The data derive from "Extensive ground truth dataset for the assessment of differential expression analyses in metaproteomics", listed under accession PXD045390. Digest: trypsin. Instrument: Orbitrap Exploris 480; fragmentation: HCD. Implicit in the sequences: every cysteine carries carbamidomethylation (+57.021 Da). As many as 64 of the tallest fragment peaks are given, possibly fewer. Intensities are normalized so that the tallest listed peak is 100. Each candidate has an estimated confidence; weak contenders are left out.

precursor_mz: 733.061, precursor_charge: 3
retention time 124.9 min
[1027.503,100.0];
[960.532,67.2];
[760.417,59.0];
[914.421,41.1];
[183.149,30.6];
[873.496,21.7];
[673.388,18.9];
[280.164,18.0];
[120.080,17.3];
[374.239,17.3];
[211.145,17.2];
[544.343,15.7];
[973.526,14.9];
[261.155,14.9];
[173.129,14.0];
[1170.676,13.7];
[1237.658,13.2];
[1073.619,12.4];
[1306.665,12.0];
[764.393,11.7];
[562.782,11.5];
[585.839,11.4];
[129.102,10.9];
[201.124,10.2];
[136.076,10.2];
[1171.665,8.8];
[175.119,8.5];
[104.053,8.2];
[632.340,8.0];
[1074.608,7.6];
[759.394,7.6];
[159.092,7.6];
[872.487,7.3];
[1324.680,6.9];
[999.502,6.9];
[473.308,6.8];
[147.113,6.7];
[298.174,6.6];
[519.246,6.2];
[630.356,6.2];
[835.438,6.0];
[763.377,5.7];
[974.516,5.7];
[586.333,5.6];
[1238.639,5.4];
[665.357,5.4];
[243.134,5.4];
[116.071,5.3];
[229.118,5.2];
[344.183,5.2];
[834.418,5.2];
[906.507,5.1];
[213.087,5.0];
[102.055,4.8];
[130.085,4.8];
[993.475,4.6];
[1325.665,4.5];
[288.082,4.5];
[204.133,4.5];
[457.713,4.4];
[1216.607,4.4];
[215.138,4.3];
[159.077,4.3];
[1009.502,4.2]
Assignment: DGDDIRLELPISLSEAVLGGK (prob. 0.65); else DGDDIRLELPISLSEAVIGGK (prob. 0.30)
These differ only by I and L, which have the same mass.
Fragment matches (best match): {"102.055": "imm E", "129.102": "y1-H2O", "130.085": "y1-NH3", "147.113": "y1", "173.129": "internal IS-CO", "183.149": "internal LP-CO", "201.124": "internal IS", "204.133": "y2", "211.145": "internal LP", "215.138": "internal LE-CO", "229.118": "internal DI", "243.134": "internal LE", "261.155": "y3", "280.164": "internal PIS-H2O", "288.082": "b3", "298.174": "internal PIS", "374.239": "y4", "457.713": "b8++", "473.308": "y5", "544.343": "y6", "562.782": "b10++", "585.839": "y12++", "673.388": "y7", "760.417": "y8", "873.496": "y9", "914.421": "b8", "960.532": "y10", "999.502": "a9", "1009.502": "b9-H2O", "1027.503": "b9", "1073.619": "y11", "1170.676": "y12", "1306.665": "b12-H2O", "1324.680": "b12"}